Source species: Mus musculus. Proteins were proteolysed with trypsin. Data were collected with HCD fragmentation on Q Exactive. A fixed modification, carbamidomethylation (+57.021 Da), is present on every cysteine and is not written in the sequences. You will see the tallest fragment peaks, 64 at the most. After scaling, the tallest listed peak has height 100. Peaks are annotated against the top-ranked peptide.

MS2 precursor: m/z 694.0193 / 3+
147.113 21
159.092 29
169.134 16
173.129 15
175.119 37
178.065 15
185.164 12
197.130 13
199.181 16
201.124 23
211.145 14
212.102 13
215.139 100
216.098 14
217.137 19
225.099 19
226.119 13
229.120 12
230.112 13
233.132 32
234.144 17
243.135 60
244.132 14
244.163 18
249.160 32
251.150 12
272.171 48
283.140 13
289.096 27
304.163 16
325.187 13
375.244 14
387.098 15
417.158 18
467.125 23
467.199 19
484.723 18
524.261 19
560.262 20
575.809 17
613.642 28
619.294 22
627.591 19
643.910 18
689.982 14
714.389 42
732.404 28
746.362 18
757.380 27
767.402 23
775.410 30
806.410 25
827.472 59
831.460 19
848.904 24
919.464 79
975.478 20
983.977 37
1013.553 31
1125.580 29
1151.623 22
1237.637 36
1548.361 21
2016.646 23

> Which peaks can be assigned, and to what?
175.119 -> y1, 272.171 -> y2, 714.389 -> y6, 827.472 -> y7, 1013.553 -> y8, 575.809 -> y9^2, 1237.637 -> y10, 775.410 -> y13^2, 919.464 -> y15^2, 983.977 -> y16^2, 243.135 -> b2, 975.478 -> y16-17^2, 215.139 -> a2, 417.158 -> CQQ internal, 524.261 -> LSHW internal, 159.092 -> immonium W

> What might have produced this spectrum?
LECQQALSHWLSNQIPR
Confidence in the match: near certain
Could also be: none found

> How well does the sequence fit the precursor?
We calculate m/z 694.0179, so the error is +2.0 ppm.